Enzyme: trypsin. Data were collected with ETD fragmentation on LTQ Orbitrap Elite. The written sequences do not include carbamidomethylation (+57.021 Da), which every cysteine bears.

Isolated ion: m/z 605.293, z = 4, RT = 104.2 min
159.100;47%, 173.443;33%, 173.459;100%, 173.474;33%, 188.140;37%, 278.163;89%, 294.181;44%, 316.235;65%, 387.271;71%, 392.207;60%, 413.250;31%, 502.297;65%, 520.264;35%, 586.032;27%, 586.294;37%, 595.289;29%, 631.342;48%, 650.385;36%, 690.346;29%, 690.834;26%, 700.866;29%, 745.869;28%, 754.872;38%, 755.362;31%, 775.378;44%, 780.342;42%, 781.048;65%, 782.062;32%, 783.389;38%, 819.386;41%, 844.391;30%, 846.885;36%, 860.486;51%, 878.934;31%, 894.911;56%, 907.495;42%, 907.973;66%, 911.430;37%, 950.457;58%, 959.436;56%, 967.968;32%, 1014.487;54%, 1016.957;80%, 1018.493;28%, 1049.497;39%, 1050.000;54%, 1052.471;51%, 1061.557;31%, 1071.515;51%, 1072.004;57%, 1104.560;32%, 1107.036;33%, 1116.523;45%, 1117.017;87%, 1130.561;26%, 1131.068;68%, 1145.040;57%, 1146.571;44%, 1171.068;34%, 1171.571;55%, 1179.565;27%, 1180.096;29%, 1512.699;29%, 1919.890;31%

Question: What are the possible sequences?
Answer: LGKADETKDEQFEEYVQNFK (99%)

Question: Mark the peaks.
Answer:
278.163: z2
1117.017: z18++ 13C
1016.957: z16++
387.271: c4
316.235: c3
502.297: c5
392.207: z3
950.457: c16++
1145.040: c19++
894.911: z14++
959.436: z15++
1014.487: c17++
1071.515: c18++
860.486: c8
1052.471: z17++
631.342: c6
1116.523: z18++
294.181: y2
780.342: z12++
819.386: c14++
754.872: c13++
188.140: c2
911.430: z7
520.264: z4
1104.560: c10
844.391: z13++
690.346: c12++